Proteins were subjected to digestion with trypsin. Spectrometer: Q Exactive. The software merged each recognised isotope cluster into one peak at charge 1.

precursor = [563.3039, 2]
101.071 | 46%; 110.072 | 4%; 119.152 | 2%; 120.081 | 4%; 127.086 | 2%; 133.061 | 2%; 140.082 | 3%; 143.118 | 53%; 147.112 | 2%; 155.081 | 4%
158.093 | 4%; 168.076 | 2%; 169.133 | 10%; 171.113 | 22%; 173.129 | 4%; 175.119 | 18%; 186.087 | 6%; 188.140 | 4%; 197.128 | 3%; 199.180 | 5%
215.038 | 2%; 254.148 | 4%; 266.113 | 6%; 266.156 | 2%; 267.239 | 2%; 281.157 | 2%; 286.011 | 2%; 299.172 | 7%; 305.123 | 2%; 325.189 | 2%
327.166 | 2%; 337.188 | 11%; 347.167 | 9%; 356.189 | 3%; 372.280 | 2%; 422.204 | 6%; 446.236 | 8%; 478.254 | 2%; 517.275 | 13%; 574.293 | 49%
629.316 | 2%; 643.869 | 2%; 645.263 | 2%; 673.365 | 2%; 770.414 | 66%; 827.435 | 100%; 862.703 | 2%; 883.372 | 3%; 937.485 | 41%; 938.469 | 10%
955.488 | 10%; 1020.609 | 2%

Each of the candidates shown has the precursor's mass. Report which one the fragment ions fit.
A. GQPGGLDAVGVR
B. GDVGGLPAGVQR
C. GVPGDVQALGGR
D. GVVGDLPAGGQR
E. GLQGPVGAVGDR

Result: E, GLQGPVGAVGDR.

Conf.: firm
What each peak is: immonium Q 101.071, int(GP-CO) 127.086, a2 143.118, int(GP) 155.081, y1-NH3 158.093, int(PV-CO) 169.133, b2 171.113, y1 175.119, int(QG) 186.087, int(PV) 197.128, int(GPV) 254.148, b3-H2O 281.157, b3 299.172, int(PVGA) 325.189, y7++ 337.188, y3 347.167, b4 356.189, y4 446.236, y10++ 478.254, y5 517.275, y6 574.293, y7 673.365, y8 770.414, y9 827.435, y10-H2O 937.485, y10-NH3 938.469, y10 955.488